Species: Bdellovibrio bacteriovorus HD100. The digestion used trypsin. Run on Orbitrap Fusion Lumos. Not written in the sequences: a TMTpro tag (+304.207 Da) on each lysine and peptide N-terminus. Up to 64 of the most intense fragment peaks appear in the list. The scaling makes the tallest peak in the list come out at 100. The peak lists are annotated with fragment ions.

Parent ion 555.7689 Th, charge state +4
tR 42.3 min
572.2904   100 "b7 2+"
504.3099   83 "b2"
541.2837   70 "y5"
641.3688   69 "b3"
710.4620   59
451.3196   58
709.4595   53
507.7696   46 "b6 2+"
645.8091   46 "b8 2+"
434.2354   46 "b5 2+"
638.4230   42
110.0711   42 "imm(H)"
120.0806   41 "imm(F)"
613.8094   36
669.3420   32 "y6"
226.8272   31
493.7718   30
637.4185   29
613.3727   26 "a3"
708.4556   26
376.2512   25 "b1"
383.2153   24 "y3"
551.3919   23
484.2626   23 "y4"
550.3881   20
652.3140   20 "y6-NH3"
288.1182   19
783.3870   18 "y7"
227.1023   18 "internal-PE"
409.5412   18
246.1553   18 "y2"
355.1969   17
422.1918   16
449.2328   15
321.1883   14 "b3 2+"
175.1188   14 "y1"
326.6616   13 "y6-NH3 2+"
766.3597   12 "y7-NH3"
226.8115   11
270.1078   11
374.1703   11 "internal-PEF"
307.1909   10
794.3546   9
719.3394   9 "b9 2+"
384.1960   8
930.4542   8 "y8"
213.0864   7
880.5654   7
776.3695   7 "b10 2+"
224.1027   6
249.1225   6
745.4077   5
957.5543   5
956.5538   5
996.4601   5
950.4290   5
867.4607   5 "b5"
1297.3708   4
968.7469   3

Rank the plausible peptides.
AQHPEFEM(ox)FNQGTHAR
Estimated confidence: 99%

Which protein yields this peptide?
nitrite reductase (cytochrome; ammonia-forming) (nrfA, Q6MJF3), residues 295 to 310.